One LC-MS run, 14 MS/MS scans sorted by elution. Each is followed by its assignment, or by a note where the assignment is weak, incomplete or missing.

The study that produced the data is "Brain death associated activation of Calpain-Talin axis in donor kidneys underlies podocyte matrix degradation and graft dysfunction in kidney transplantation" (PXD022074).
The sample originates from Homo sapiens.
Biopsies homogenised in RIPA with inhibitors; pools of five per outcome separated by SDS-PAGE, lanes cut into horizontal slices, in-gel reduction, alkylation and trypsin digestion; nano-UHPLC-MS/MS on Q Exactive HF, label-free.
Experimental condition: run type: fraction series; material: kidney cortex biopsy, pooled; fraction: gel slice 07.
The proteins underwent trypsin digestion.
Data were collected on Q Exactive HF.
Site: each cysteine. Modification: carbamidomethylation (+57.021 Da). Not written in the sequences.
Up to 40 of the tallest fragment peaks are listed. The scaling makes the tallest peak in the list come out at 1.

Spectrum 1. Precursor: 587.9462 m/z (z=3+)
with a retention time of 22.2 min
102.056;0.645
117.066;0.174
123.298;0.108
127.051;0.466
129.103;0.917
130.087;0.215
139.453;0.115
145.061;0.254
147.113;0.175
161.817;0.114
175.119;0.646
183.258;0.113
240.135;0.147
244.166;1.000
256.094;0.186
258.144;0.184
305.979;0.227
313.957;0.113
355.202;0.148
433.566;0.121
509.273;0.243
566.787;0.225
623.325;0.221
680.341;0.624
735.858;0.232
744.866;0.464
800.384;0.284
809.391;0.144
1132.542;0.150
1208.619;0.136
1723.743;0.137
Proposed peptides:
#1 GSEENLDEAREQKEK: 99%
Peak labels:
y1+: 147.113
y8++: 509.273
y9+: 1132.542
y9++: 566.787
y10++: 623.325
y11++: 680.341
y12++: 744.866
y13++: 809.391
b2+: 145.061
y1-H2O+: 129.103
y1-NH3+: 130.087
y2-H2O+: 258.144
y12-H2O++: 735.858
y13-H2O++: 800.384
b2-H2O+: 127.051
b3-H2O+: 256.094
a2+: 117.066
E immonium: 102.056

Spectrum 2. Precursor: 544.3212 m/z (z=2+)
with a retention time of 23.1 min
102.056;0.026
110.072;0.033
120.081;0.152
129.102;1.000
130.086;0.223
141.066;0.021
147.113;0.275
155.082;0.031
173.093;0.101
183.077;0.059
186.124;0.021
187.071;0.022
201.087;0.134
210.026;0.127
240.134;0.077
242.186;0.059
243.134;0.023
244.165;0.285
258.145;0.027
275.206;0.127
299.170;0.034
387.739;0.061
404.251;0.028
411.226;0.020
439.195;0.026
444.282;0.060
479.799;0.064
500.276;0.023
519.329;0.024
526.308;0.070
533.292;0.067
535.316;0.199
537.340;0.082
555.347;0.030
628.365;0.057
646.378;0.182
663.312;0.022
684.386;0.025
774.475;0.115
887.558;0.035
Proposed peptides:
#1 EALKLEEKK: 99%
Peak labels:
y1+: 147.113
y2+: 275.206
y3+: 404.251
y4+: 533.292
y5+: 646.378
y6+: 774.475
y6++: 387.739
y7+: 887.558
y7++: 444.282
y8++: 479.799
b2+: 201.087
b5+: 555.347
b6+: 684.386
y1-H2O+: 129.102
y1-NH3+: 130.086
y4-H2O++: 258.145
y5-H2O+: 628.365
b2-H2O+: 183.077
b5-H2O+: 537.340
a1+: 102.056
a2+: 173.093
p-H2O++: 535.316
int. LK: 242.186
int. LE: 243.134

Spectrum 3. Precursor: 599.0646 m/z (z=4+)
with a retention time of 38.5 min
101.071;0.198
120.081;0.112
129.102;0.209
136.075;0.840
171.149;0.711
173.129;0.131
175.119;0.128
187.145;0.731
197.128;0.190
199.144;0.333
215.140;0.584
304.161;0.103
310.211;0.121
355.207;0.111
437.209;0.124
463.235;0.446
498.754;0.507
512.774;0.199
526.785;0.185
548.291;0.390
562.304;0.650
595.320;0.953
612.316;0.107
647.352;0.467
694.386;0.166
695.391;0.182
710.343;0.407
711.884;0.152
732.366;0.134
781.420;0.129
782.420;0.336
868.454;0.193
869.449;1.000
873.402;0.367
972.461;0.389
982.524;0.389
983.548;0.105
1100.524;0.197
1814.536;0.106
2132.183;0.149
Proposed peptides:
#1 VVSYRVPHNAAVQVYDYREK: 90%
Peak labels:
y4+: 595.320
y5+: 710.343
y6+: 873.402
y6++: 437.209
y7+: 972.461
y8+: 1100.524
y18+++: 732.366
b2+: 199.144
b9++: 526.785
b10++: 562.304
b12++: 647.352
y1-H2O+: 129.102
a2+: 171.149
int. VP: 197.128
Q immonium: 101.071
Y immonium: 136.075

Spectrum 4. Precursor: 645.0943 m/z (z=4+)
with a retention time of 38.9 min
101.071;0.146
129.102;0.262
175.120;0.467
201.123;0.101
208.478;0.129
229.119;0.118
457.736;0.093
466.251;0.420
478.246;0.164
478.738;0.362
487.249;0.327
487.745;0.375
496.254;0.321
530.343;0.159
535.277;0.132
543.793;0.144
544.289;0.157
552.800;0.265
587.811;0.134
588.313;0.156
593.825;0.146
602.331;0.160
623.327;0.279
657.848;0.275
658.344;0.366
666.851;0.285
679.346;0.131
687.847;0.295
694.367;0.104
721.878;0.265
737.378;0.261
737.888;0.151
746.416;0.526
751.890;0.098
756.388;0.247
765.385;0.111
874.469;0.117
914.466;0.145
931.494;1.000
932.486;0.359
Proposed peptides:
#1 QGHRPLSQSIVEAGSVGQTDLNKR: 90%
Peak labels:
y1+: 175.120
y4+: 530.343
y6+: 746.416
y7+: 874.469
y8+: 931.494
y8++: 466.251
y11++: 587.811
y12++: 623.327
y13++: 687.847
y14++: 737.378
b9++: 496.254
b10++: 552.800
b11++: 602.331
b12++: 666.851
y8-NH3+: 914.466
y8-NH3++: 457.736
y13-NH3++: 679.346
b9-H2O++: 487.249
b9-NH3++: 487.745
b10-H2O++: 543.793
b10-NH3++: 544.289
b11-NH3++: 593.825
b12-H2O++: 657.848
b12-NH3++: 658.344
b14-H2O++: 721.878
b15-H2O++: 765.385
a1+: 101.071
int. LS: 201.123
int. VE: 229.119
y11++ 13C: 588.313

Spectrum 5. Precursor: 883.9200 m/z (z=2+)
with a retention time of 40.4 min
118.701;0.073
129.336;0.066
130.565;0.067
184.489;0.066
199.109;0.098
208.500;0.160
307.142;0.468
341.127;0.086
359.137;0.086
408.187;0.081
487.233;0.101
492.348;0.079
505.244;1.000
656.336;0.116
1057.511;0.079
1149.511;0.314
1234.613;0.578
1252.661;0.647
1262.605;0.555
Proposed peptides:
#1 GVDRIDENYSLPTCK: 90%
Peak labels:
y2+: 307.142
y3+: 408.187
y4+: 505.244
b6+: 656.336
b10+: 1149.511
b11+: 1262.605
y4-H2O+: 487.233
int. PT: 199.109
int. PTC-H2O: 341.127
int. PTC: 359.137

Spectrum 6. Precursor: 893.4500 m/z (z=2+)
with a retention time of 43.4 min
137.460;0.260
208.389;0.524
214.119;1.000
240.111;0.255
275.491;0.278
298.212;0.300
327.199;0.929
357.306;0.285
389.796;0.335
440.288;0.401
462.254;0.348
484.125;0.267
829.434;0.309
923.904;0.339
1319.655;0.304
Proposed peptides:
#1 AAALLLQNDNNADVESK: 90%
Peak labels:
y4+: 462.254
b3+: 214.119
b4+: 327.199
b5+: 440.288
int. ALL: 298.212

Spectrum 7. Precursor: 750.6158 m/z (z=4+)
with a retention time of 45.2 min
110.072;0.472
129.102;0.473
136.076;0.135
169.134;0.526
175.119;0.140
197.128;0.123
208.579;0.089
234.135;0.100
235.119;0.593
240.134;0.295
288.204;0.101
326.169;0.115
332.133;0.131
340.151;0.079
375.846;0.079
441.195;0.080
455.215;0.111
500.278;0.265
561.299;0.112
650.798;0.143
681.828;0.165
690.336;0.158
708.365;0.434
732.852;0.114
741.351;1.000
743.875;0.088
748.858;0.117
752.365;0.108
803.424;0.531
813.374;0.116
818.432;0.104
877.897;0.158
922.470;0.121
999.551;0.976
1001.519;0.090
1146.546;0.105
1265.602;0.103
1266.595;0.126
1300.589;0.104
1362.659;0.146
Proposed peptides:
#1 EKVWAHYEEQPVEEVM[Oxidation]PVLEEKER: 90%
Peak labels:
y1+: 175.119
y4+: 561.299
y5+: 690.336
y6+: 803.424
y8+: 999.551
y8++: 500.278
y12++: 752.365
b10+: 1300.589
b10++: 650.798
b12++: 748.858
b13++: 813.374
b14++: 877.897
y22-H2O++: 1362.659
b2-H2O+: 240.134
b19-H2O++: 1146.546
int. PV-CO: 169.134
int. PV: 197.128
int. PVE: 326.169
H immonium: 110.072
Y immonium: 136.076

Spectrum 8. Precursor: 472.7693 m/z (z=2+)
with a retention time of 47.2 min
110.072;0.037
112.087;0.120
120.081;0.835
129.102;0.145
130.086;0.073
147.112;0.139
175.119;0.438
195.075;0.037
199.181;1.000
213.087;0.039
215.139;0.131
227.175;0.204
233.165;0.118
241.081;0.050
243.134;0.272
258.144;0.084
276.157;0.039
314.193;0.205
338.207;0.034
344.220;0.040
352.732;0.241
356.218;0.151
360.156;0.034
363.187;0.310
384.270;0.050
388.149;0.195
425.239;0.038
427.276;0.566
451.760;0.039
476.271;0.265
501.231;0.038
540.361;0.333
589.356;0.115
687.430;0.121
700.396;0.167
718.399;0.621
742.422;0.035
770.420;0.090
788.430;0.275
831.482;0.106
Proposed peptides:
#1 [Gln->pyro-Glu]-QEFLLRR: 90%
Peak labels:
y1+: 175.119
y5++: 352.732
b2+: 241.081
b3+: 388.149
b4+: 501.231
b6+: 770.420
y2-NH3+: 314.193
y3-NH3+: 427.276
y4-NH3+: 540.361
y5-NH3+: 687.430
y5-NH3++: 344.220
a2+: 213.087
a3+: 360.156
a6+: 742.422
R-NH3 immonium: 112.087
F immonium: 120.081
Apparently also in the isolation window: LIEILSEK (2+, m/z 472.79): y1+ 147.112, b2+ 227.175, y2+ 276.157, b3+ 356.218, y3+ 363.187, y4+ 476.271, y5+ 589.356, y6+ 718.399, y7+ 831.482

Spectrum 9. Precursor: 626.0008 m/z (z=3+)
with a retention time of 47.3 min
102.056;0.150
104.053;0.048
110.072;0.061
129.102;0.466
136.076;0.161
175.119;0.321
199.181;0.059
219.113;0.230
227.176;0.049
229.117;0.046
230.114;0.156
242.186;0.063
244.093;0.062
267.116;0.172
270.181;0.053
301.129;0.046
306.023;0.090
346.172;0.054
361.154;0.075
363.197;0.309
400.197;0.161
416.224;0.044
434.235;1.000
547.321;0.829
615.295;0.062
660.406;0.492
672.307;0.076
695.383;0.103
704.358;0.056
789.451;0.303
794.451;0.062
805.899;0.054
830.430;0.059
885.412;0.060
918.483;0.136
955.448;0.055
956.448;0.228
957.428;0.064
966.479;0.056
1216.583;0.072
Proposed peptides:
#1 LKTQMLDQEELLASTR: 98%
Peak labels:
y1+: 175.119
y3+: 363.197
y4+: 434.235
y5+: 547.321
y6+: 660.406
y7+: 789.451
y8+: 918.483
b2+: 242.186
b7+: 830.430
b10+: 1216.583
y3-NH3+: 346.172
y4-H2O+: 416.224
int. LL-CO: 199.181
int. LL: 227.176
int. LD: 229.117
int. TQ: 230.114
int. DQ: 244.093
int. TQM: 361.154
E immonium: 102.056
M immonium: 104.053

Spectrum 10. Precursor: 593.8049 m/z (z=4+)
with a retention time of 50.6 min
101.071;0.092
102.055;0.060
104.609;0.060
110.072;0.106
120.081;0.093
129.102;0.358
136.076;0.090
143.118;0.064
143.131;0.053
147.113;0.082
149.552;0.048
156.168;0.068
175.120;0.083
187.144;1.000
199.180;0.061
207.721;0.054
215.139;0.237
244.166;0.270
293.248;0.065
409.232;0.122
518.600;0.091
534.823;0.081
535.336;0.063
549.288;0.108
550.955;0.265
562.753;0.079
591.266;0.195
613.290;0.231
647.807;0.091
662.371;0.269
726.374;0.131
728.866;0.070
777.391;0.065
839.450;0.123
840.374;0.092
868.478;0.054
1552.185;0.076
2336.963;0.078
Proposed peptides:
#1 TIIDKSSEM[Oxidation]GIENVILGM[Oxidation]PHR: 90%
Peak labels:
y1+: 175.120
y3+: 409.232
y5+: 613.290
y6+: 726.374
y7+: 839.450
b2+: 215.139
y5-CH4SO+: 549.288
y6-CH4SO+: 662.371
a2+: 187.144
E immonium: 102.055
H immonium: 110.072

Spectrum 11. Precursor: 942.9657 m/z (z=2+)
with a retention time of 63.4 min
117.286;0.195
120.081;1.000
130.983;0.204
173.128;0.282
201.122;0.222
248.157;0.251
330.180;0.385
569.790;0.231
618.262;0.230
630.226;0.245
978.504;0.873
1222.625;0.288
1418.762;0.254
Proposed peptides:
#1 VTFEEGPFPCNFVLTK: 90%
Peak labels:
y2+: 248.157
y8+: 978.504
y10+: 1222.625
b2+: 201.122
b3-H2O+: 330.180
a2+: 173.128
F immonium: 120.081

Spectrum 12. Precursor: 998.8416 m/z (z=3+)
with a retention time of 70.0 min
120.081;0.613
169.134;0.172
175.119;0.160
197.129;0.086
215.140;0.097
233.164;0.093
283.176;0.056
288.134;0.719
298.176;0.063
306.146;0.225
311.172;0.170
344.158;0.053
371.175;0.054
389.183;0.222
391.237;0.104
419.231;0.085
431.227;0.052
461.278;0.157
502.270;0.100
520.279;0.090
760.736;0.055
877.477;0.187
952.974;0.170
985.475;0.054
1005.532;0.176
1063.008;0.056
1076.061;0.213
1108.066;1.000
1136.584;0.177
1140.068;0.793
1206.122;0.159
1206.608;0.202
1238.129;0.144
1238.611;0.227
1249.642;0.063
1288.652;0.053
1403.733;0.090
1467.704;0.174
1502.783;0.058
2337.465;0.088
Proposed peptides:
#1 ASFITPVPGGVGPM[Oxidation]TVAM[Oxidation]LMQSTVESAKR: 85%
Peak labels:
y1+: 175.119
y4+: 461.278
y8+: 877.477
y9+: 1005.532
y10+: 1136.584
y22++: 1140.068
y24++: 1238.129
y25++: 1288.652
b3+: 306.146
b4+: 419.231
b5+: 520.279
y13-CH4SO+: 1403.733
y22-CH4SO++: 1108.066
y24-CH4SO++: 1206.122
b3-H2O+: 288.134
b5-H2O+: 502.270
a4+: 391.237
int. PV-CO: 169.134
int. PV: 197.129
int. IT: 215.140
int. TPV: 298.176
int. VPGG: 311.172
F immonium: 120.081

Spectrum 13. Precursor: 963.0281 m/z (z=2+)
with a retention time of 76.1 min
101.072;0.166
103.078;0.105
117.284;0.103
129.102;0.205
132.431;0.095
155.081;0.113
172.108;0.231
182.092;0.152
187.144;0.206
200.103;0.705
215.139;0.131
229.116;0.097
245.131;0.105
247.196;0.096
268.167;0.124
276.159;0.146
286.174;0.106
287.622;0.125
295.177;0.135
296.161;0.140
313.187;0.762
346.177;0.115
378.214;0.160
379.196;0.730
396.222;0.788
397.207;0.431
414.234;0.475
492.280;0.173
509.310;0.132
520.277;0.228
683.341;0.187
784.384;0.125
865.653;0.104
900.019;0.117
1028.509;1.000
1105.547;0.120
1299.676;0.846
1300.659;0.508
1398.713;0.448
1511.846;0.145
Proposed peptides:
#1 QALTIVGTLPFTYMLEK: 99%
Peak labels:
y2+: 276.159
y4+: 520.277
y5+: 683.341
y6+: 784.384
y8+: 1028.509
y11+: 1299.676
y12+: 1398.713
y13+: 1511.846
b2+: 200.103
b3+: 313.187
b4+: 414.234
y1-H2O+: 129.102
b2-H2O+: 182.092
b3-H2O+: 295.177
b3-NH3+: 296.161
b4-H2O+: 396.222
b4-NH3+: 397.207
b5-H2O+: 509.310
a1+: 101.072
a2+: 172.108
int. LT-CO: 187.144
int. LT: 215.139
int. ML: 245.131
int. ALT-H2O: 268.167
int. ALT: 286.174
int. PFT: 346.177

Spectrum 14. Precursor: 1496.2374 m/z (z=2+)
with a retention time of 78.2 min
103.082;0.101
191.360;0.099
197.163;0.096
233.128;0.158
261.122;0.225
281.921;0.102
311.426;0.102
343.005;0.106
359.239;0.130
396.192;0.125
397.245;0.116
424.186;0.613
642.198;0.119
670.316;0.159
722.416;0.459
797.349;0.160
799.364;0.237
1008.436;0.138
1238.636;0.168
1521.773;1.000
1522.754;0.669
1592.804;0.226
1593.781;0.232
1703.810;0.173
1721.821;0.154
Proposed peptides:
#1 LMEPYYFVEVQAPADCVSAVYTVLAR: 60%
Peak labels:
y3+: 359.239
y6+: 722.416
y11+: 1238.636
y14+: 1521.773
y15+: 1592.804
b6+: 797.349
int. PYY: 424.186
int. PYYFV: 670.316
int. PYYFVE: 799.364